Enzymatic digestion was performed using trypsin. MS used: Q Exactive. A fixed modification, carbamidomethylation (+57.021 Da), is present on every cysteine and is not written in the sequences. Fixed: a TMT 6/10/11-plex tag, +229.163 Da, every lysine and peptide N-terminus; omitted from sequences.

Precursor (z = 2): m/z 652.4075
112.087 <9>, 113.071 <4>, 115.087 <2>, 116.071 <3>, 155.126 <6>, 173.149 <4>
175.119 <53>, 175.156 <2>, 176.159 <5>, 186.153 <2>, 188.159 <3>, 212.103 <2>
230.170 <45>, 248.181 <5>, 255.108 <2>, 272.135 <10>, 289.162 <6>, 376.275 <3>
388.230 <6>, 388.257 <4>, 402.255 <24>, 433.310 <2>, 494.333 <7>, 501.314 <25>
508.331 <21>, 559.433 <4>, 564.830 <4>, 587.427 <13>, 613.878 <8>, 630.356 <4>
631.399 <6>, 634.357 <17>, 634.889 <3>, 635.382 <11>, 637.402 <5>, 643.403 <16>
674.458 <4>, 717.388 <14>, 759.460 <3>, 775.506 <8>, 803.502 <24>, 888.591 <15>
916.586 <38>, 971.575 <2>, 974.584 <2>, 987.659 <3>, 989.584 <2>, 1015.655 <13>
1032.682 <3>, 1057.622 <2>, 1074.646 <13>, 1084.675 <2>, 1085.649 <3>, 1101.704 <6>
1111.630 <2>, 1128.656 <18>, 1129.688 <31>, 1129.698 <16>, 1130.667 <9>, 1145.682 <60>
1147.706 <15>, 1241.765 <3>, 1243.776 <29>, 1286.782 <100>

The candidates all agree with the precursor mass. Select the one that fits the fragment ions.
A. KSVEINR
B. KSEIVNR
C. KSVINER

The answer is B, KSEIVNR. Matched b and y ions per candidate: 9 for A, 13 for B and 6 for C.

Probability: 0.99
Assigned peaks: 112.087 = immonium R-17, 175.119 = y(1), 230.170 = intact tag, 272.135 = y(2)-17, 289.162 = y(2), 388.230 = y(3), 501.314 = y(4), 508.331 = b(5)^2, 559.433 = a(1), 587.427 = b(1), 630.356 = y(5), 643.403 = parent-18^2, 674.458 = b(2), 717.388 = y(6), 775.506 = a(3), 803.502 = b(3), 888.591 = a(4), 916.586 = b(4), 987.659 = a(5), 1015.655 = b(5), 1101.704 = a(6), 1129.698 = b(6)